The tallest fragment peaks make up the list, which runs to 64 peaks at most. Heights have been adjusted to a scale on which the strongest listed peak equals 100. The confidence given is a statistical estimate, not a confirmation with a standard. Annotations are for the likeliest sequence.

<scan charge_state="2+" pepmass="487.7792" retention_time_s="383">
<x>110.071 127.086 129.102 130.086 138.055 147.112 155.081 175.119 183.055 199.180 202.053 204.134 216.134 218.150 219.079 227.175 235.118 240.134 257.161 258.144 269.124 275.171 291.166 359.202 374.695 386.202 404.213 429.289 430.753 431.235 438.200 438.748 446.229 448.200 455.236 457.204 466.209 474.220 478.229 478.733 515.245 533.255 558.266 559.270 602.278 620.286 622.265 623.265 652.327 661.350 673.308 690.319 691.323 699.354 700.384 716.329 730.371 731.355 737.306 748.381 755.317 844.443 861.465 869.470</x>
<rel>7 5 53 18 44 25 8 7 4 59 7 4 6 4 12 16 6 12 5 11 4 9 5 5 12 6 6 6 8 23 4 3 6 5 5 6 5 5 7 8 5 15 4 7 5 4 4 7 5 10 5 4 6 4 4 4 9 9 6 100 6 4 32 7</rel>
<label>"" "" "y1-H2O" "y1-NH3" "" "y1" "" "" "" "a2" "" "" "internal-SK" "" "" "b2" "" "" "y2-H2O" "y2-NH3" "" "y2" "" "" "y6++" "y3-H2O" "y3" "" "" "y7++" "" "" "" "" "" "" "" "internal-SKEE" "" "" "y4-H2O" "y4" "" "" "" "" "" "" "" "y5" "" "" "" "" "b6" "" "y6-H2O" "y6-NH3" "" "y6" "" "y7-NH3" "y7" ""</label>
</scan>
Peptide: ILSKEEQK
ID confidence: 99%
Modifications: none | Elemental formula: C42H75N11O15 | Calculated monoisotopic mass: 973.5444 Da | Species: Homo sapiens | Neutral mass: 973.544 Da | Residues the ladder does not order: none

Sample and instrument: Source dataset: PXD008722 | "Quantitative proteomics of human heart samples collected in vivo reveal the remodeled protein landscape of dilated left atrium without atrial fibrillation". Derived from Homo sapiens. Conditions of this sample: material: right atrium biopsy; clinical group: mitral valve regurgitation; fraction: 12. The digestion used trypsin. Instrument and fragmentation method: Q Exactive, HCD.